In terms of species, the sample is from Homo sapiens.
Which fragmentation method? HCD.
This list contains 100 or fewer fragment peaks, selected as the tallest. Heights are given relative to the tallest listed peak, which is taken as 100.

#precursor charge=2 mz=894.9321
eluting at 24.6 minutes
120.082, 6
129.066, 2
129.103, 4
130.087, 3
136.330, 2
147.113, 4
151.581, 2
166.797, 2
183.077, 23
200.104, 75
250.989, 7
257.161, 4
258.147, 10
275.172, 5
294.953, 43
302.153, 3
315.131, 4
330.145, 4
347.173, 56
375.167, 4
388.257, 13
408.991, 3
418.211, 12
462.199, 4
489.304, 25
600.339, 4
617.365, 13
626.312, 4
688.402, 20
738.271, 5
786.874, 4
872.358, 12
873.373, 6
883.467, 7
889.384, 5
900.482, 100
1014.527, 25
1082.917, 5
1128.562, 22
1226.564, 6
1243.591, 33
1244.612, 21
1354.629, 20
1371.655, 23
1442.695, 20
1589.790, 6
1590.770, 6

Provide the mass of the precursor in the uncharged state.
A neutral mass of 1787.850 Da follows from (m/z − 1.00728) × 2.

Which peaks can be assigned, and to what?
imm(F): 120.08
y1-H2O+: 129.10
y1-NH3+: 130.09
y1+: 147.11
b2-NH3+: 183.08
b2+: 200.10
y2-H2O+: 257.16
y2-NH3+: 258.15
y2+: 275.17
internal AQD: 315.13
b3-NH3+: 330.15
b3+: 347.17
y3+: 388.26
b4+: 418.21
internal FAQD: 462.20
y4+: 489.30
y5-NH3+: 600.34
y5+: 617.37
y6+: 688.40
y14-NH3++: 786.87
b8-NH3+: 872.36
b8+: 889.38
y8+: 900.48
y9+: 1014.53
y10+: 1128.56
y11-NH3+: 1226.56
y11+: 1243.59
y12-NH3+: 1354.63
y12+: 1371.66
y13+: 1442.70

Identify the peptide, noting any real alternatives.
AQFAQDNNPDAQTLQK - 99%

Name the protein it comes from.
LIM/homeobox protein Lhx6 (LHX6, Q9UPM6), residues 236 to 251 (other genes whose proteins hold it: 1).

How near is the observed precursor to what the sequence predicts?
Theory gives m/z 894.9292; the error is then +3.2 ppm.